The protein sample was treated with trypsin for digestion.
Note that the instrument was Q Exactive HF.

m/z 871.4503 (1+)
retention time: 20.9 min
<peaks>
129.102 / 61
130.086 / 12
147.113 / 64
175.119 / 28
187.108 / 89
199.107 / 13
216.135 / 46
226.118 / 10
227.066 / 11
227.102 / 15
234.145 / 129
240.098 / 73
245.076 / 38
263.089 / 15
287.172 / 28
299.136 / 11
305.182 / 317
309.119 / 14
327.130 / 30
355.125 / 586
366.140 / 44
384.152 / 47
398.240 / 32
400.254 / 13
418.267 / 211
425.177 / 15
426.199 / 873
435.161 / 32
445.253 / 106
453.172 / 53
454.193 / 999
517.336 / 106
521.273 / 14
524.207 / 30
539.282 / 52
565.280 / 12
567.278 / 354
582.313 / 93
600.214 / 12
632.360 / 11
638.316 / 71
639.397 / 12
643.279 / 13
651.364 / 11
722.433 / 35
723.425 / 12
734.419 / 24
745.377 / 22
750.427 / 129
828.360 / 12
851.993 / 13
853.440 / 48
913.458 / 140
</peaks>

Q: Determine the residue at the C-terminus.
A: Lysine, i.e. K.

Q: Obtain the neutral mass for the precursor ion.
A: 870.443 Da, from (m/z − 1.00728) × 1.

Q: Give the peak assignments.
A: 454.193 = b4, 426.199 = a4, 355.125 = b3, 567.278 = b5, 305.182 = y3, 418.267 = y4, 234.145 = y2, 517.336 = y5, 240.098 = b2, 638.316 = b6, 147.113 = y1, 129.102 = y1-H2O, 539.282 = a5, 853.440 = p-H2O, 216.135 = y2-H2O, 327.130 = a3, 287.172 = y3-H2O, 400.254 = y4-H2O, 632.360 = y6

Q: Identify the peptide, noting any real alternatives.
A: [Gln->pyro-Glu]-QQDVIASK
Estimated confidence: confident, 99%